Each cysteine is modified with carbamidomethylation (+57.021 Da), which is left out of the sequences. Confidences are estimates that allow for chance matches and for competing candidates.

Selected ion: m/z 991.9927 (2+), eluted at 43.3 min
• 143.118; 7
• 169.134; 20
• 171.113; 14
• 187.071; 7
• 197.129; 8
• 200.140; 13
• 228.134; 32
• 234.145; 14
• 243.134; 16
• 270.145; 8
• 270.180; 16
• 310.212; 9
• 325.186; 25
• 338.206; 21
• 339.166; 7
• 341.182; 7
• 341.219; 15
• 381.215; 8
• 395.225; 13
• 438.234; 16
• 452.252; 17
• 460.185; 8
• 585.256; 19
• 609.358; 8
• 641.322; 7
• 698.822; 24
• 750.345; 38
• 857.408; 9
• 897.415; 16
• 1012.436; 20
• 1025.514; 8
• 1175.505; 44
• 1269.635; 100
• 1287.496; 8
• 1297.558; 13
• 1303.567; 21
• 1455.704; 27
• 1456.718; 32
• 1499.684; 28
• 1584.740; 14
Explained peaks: y3 at 395.23, y5 at 609.36, y9 at 1025.51, y11 at 1269.64, y13 at 1455.70, y14 at 1584.74, b2 at 171.11, b3 at 270.18, b4-NH3 at 381.22, a2 at 143.12, int. LVQ at 341.22, y13 13C at 1456.72
First choice: GLVQEGEPFSEEATLFTK with an M+1 precursor
Match probability: 90%
Modified residues: none; Chemical formula: C89H136N20O31; Calculated monoisotopic mass: 1980.9680 Da; Taxon: Homo sapiens; Neutral mass: 1981.971 Da (M+1 peak); Order not fixed by the main ion series: G1-L2, G6-E7, P8-F9, S10-A13, T14-L15, F16-K18

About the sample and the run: The sample was taken from Homo sapiens. Sample conditions: run type: fraction series; strain: Hep3B; material: cells; health: hepatocellular carcinoma; method: Q Exactive, data-dependent LC-MS/MS; fraction: fraction 2. Fragmented using HCD.